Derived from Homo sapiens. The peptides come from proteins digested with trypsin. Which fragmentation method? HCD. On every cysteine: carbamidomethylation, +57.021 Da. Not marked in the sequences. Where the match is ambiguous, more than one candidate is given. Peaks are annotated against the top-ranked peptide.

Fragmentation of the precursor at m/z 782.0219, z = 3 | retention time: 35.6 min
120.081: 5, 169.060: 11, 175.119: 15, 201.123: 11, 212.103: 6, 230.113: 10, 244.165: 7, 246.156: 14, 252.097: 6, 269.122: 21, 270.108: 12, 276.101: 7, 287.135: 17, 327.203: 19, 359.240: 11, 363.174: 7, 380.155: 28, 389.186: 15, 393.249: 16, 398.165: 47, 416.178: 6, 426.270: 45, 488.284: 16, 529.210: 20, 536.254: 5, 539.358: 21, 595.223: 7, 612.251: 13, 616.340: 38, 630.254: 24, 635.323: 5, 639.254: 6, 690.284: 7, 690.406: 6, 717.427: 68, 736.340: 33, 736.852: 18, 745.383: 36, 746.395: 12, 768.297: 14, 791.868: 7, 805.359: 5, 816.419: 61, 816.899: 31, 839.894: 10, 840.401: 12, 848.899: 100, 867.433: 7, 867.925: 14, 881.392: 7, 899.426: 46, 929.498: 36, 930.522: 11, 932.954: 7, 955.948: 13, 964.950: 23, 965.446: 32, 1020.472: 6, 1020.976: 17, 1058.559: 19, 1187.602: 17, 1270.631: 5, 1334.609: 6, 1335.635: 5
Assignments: 175.119 = y1+, 246.156 = y2+, 359.240 = y3+, 488.284 = y4+, 616.340 = y5+, 745.383 = y6+, 816.419 = y7+, 929.498 = y8+, 1058.559 = y9+, 1187.602 = y10+, 1334.609 = y11+, 736.340 = y12++, 848.899 = y14++, 899.426 = y15++, 964.950 = y16++, 416.178 = b4+, 1270.631 = y11-CH4SO+, 791.868 = y13-NH3++, 816.899 = y14-CH4SO++, 839.894 = y14-H2O++, 955.948 = y16-H2O++, 1020.472 = y17-NH3++, 169.060 = b2-H2O+, 270.108 = b3-H2O+, 398.165 = b4-H2O+, 529.210 = b5-H2O+, 630.254 = b6-H2O+, 212.103 = int. TQ-H2O, 230.113 = int. TQ, 269.122 = int. GTQ-H2O, 287.135 = int. GTQ, 363.174 = int. PQH, 639.254 = int. PQHM(+15.99)E, 768.297 = int. PQHM(+15.99)EE, 840.401 = y14-H2O++ isotope, 965.446 = y16++ isotope
Candidate peptides:
- EGTQMTPQHM(+15.99)EELAEQEIAR, 0.99
Mods: oxidation on M10; Formula: C95H154N28O37S2; Precursor mass error: -1.4 ppm; Share of listed intensity explained: 67%; Backbone bonds with an ion: 15 of 19; Species: Homo sapiens; Precursor neutral mass: 2343.044 Da; Residues the ladder does not order: E1-Q4, P7-Q8